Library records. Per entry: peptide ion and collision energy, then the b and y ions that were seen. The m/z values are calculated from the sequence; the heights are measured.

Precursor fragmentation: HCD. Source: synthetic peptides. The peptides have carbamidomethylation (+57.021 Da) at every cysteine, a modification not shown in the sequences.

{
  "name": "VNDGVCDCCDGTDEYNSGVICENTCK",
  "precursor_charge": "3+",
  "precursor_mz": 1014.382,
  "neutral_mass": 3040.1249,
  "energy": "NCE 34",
  "mz": [147.113,214.119,307.143,329.146,386.167,408.191,485.235,522.234,651.277,760.293,811.307,924.391,1023.460,1080.481,1167.513,1281.556,1444.620],
  "intensity": [8,14,43,9,39,29,11,38,32,6,100,88,13,32,23,12,6],
  "label": ["y1","b2","y2","b3","b4","y3","b5","y4","y5","b7","y6","y7","y8","y9","y10","y11","y12"]
}

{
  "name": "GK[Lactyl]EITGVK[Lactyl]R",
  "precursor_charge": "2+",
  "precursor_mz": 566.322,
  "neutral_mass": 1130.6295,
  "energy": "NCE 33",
  "mz": [175.119,258.145,375.235,379.208,387.187,474.303,500.271,531.325,601.319,632.373,745.457,874.499],
  "intensity": [22,60,10,1,42,2,3,35,4,79,58,100],
  "label": ["y1","b2","y2","b7++","b3","y3","b4","y4","b5","y5","y6","y7"]
}

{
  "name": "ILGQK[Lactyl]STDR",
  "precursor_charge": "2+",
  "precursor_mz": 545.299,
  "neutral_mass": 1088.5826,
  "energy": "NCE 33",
  "mz": [175.119,227.175,284.197,290.146,339.674,391.194,403.704,412.255,432.215,478.226,488.757,678.342,806.400,863.422,976.506],
  "intensity": [10,13,2,1,1,2,3,1,4,16,10,22,6,100,18],
  "label": ["y1","b2","b3","y2","y5++","y3","y6++","b4","y7++","y4","y8++","y5","y6","y7","y8"]
}

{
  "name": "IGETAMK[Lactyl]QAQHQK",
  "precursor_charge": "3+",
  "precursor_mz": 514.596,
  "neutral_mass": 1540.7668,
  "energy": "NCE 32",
  "mz": [147.113,171.113,275.171,300.155,412.230,466.231,535.774,571.293,603.281,611.326,621.817,686.338,714.849,739.385,803.397,931.455,939.501,1070.541,1141.578],
  "intensity": [100,84,12,12,36,3,23,29,5,25,22,29,68,33,9,2,29,28,1],
  "label": ["y1","b2","y2","b3","y3","b8++","y8++","y9++","b6","y5","y10++","y11++","y12++","y6","b7","b8","y7","y8","y9"]
}

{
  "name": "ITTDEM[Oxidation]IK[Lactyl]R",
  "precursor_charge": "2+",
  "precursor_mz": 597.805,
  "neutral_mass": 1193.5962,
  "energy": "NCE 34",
  "mz": [175.119,215.139,375.235,488.319,635.354,764.397,879.424,980.472,1081.519],
  "intensity": [100,51,37,35,24,61,37,87,39],
  "label": ["y1","b2","y2","y3","y4","y5","y6","y7","y8"]
}

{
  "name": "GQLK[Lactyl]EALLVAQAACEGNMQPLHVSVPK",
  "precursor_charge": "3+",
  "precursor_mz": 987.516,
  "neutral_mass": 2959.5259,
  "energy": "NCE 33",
  "mz": [147.113,244.166,299.171,343.234,1216.607],
  "intensity": [36,18,13,100,58],
  "label": ["y1","y2","b3","y3","b22++"]
}

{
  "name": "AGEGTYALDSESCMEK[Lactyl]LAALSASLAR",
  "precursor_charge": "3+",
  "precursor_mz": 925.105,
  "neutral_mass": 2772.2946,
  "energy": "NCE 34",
  "mz": [129.066,175.119,246.156,359.240,416.178,446.272,517.309,604.341,650.278,717.425,763.362,788.462,859.500,878.389,972.584,1172.700,1301.742],
  "intensity": [5,26,6,9,4,14,28,61,6,44,10,65,100,4,41,11,4],
  "label": ["b2","y1","y2","y3","b5","y4","y5","y6","b7","y7","b8","y8","y9","b9","y10","y11","y12"]
}

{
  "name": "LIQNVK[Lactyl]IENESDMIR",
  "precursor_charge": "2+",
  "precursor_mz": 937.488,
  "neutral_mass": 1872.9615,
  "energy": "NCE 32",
  "mz": [175.119,227.175,288.203,355.234,419.243,441.276,469.277,534.270,562.819,568.345,621.302,653.819,670.856,750.345,760.375,768.461,864.388,880.946,881.545,993.431,1106.515,1306.631,1405.699,1519.742],
  "intensity": [49,13,10,22,22,5,10,15,1,19,18,3,2,13,1,7,8,2,1,50,71,100,22,25],
  "label": ["y1","b2","y2","b3","y3","b7++","b4","y4","b9++","b5","y5","y10++","b11++","y6","y12++","b6","y7","y14++","b7","y8","y9","y10","y11","y12"]
}

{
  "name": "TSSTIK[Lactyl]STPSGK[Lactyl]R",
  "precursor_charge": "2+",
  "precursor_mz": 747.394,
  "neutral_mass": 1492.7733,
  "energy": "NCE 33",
  "mz": [175.119,189.087,276.119,359.198,375.235,377.167,389.203,432.257,490.251,502.772,519.289,559.314,616.341,690.367,717.389,804.421,1004.537,1117.621,1218.669,1305.701,1392.733],
  "intensity": [8,12,3,1,3,6,4,4,3,2,3,1,60,1,26,96,100,23,9,7,1],
  "label": ["y1","b2","b3","y6++","y2","b4","b7++","y3","b5","y8++","y4","y9++","y5","b6","y6","y7","y8","y9","y10","y11","y12"]
}

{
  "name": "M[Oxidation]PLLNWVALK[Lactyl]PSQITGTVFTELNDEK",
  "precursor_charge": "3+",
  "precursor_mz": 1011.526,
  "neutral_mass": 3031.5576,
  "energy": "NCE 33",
  "mz": [147.113,245.095,276.155,358.180,391.182,471.264,505.225,585.307,618.309,627.849,747.352,771.386,840.463,848.400,870.454,889.944,941.491,990.002,995.468,1054.575,1094.536,1195.584,1252.606,1254.692,1353.653,1466.737,1594.796,1681.828,1778.881],
  "intensity": [10,15,14,19,11,15,38,16,39,5,26,31,3,47,35,10,37,4,90,47,33,22,68,39,100,29,4,6,30],
  "label": ["y1","b2","y2","b3","y3","b4","y4","b5","y5","b10++","y6","b6","b14++","y7","b7","y16++","b8","y17++","y8","b9","y9","y10","y11","b10","y12","y13","y14","y15","y16"]
}

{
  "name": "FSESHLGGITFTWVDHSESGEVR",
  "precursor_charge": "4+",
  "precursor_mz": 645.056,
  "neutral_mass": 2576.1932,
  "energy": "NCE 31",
  "mz": [175.119,235.108,274.187,294.624,351.166,379.677,382.183,408.188,434.202,450.712,460.251,464.730,508.226,515.254,547.283,557.760,588.241,588.788,626.299,650.799,663.994,676.326,701.323,701.325,709.680,738.691,763.358,774.857,781.705,810.716,815.368,825.381,881.923,900.417,907.928,910.434,928.452,938.945,995.487,1015.444,1029.500,1114.512,1176.568,1277.616,1300.592,1401.639],
  "intensity": [54,31,80,5,8,4,4,7,2,88,19,1,34,9,37,34,11,7,9,90,2,34,100,100,10,10,49,37,7,38,47,50,5,38,2,6,38,34,5,60,17,29,5,2,6,6],
  "label": ["y1","b2","y2","b5++","b6++","b7++","y7++","b8++","y11+++","y8++","y4","b9++","y9++","b10++","y5","y10++","b5","b11++","y17+++","y11++","y18+++","y6","y12++","b6","y19+++","y20+++","y7","y13++","y21+++","y22+++","b8","y14++","y15++","y8","b16++","y16++","b9","y17++","y18++","y9","b10","y10","b11","b12","y11","y12"]
}

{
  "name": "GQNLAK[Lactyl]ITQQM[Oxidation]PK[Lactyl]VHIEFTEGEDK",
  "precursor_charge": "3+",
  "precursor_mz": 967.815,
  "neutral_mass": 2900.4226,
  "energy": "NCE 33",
  "mz": [147.113,186.087,262.140,300.130,413.214,448.204,484.251,577.246,678.294,684.367,752.370,800.896,825.362,954.405,1052.996,1067.489,1109.538,1204.548,1600.785],
  "intensity": [38,87,27,100,25,41,13,14,28,20,14,19,20,28,23,25,26,70,71],
  "label": ["y1","b2","y2","b3","b4","y4","b5","y5","y6","b6","y12++","y13++","y7","y8","y17++","y9","y18++","y10","y13"]
}

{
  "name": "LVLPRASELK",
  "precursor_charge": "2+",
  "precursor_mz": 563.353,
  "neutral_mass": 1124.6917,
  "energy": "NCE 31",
  "mz": [147.113,213.160,260.197,326.244,352.208,400.735,423.297,457.277,476.271,490.300,703.410,800.462,913.547,1012.615],
  "intensity": [5,79,1,6,3,67,1,21,1,1,18,100,22,2],
  "label": ["y1","b2","y2","b3","y6++","y7++","b4","y8++","y4","b9++","y6","y7","y8","y9"]
}